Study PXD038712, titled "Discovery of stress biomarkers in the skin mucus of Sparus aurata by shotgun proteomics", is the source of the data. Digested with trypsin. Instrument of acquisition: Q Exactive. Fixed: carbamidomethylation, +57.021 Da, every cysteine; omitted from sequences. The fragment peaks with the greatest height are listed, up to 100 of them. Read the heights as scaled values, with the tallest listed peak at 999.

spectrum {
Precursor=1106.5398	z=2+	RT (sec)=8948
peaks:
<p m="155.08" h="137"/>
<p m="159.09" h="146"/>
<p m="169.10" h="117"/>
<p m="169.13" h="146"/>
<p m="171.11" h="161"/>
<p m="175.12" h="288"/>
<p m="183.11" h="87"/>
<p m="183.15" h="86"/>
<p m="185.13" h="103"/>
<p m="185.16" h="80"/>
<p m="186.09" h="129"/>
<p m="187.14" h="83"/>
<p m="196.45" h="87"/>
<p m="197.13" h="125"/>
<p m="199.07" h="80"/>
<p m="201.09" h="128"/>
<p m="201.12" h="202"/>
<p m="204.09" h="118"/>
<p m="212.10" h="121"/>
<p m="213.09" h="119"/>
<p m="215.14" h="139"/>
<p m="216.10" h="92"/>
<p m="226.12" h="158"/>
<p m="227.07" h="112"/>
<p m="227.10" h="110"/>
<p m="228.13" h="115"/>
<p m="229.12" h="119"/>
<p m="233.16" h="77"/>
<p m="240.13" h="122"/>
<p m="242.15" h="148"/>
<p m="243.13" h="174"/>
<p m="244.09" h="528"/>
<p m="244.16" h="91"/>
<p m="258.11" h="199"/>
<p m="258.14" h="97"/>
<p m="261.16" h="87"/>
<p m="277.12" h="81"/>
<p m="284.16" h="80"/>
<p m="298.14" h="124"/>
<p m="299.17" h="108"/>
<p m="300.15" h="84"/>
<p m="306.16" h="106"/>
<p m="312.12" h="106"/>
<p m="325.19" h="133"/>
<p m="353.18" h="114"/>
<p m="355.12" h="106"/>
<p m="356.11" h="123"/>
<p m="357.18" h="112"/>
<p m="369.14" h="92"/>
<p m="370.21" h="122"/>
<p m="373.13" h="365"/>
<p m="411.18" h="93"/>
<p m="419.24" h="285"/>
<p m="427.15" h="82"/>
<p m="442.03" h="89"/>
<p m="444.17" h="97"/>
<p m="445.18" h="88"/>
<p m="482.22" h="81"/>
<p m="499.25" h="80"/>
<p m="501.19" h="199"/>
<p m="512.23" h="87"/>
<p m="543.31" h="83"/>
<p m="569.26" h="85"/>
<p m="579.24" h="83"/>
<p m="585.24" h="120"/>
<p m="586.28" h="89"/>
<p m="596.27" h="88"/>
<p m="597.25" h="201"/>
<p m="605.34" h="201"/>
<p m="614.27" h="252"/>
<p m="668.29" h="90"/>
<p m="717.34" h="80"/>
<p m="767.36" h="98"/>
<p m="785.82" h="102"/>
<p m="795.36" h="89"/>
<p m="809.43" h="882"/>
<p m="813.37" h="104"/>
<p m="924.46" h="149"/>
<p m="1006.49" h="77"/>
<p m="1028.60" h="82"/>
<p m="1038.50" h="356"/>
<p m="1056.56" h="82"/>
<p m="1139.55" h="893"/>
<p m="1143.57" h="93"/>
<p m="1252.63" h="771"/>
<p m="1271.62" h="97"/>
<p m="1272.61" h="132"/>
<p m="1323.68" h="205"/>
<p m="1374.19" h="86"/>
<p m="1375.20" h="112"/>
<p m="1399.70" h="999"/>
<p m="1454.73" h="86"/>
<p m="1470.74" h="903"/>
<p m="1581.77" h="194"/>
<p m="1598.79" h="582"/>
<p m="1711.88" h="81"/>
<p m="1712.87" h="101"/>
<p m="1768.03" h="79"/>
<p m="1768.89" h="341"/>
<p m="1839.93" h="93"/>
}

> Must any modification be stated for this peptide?
None to report.

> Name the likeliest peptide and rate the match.
DQEAGLQAFLTNDGFSVLMR
Confidence: near certain, 99%
Next best: none found

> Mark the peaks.
1399.70: y12
1470.74: y13
1139.55: y10
809.43: y7
1252.63: y11
1598.79: y14
244.09: b2
373.13: b3
1038.50: y9
1768.89: y16
175.12: y1
419.24: y3
614.27: b6
597.25: b6-NH3
605.34: y5
258.11: internal QE
501.19: b5
1581.77: y14-NH3
171.11: internal GL
924.46: y8
242.15: internal LQ
215.14: internal LT
201.09: internal EA
197.13: internal LT-H2O
356.11: b3-NH3
370.21: internal AGLQ
227.07: b2-NH3
299.17: internal GLQ
306.16: y2
355.12: b3-H2O
813.37: b8
1712.87: y15 isotope
444.17: b4
1839.93: y17
216.10: a2
795.36: b8-H2O
586.28: a6
596.27: b6-H2O
261.16: internal FL
187.14: internal LT-CO
427.15: b4-NH3
1711.88: y15
233.16: internal FL-CO

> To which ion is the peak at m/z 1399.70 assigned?
The identity of the m/z 1399.70 peak is y12: the last 12 residues (FLTNDGFSVLMR), charge 1+.

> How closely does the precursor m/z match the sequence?
The error is +0.9 ppm relative to the theoretical m/z of 1106.5388.